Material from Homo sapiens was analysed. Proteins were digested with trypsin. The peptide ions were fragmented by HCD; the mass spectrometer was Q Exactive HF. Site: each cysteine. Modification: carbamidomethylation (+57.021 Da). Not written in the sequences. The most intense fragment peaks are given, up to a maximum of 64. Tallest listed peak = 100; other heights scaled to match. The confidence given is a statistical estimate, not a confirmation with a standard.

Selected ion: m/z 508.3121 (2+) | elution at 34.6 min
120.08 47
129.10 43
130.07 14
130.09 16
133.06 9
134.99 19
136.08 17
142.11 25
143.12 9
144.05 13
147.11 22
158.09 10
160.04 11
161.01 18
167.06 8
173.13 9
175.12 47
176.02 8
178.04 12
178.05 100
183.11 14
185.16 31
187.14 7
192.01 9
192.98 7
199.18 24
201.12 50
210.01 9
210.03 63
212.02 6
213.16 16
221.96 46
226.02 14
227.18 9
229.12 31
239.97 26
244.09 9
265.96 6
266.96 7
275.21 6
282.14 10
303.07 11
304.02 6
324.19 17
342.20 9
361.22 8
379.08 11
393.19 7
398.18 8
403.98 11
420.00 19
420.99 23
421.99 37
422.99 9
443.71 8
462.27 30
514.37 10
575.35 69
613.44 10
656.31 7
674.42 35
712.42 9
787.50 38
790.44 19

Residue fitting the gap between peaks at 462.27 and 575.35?
A gap of 113.08 fits leucine or isoleucine (L/I), residue mass 113.08.

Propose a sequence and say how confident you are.
EVLVLTSVR
Certainty: 99%

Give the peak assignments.
y1-NH3 (158.09); y1 (175.12); a2 (201.12); b2 (229.12); b3-H2O (324.19); b3 (342.20); y3 (361.22); y4 (462.27); y5 (575.35); y6 (674.42); y7 (787.50)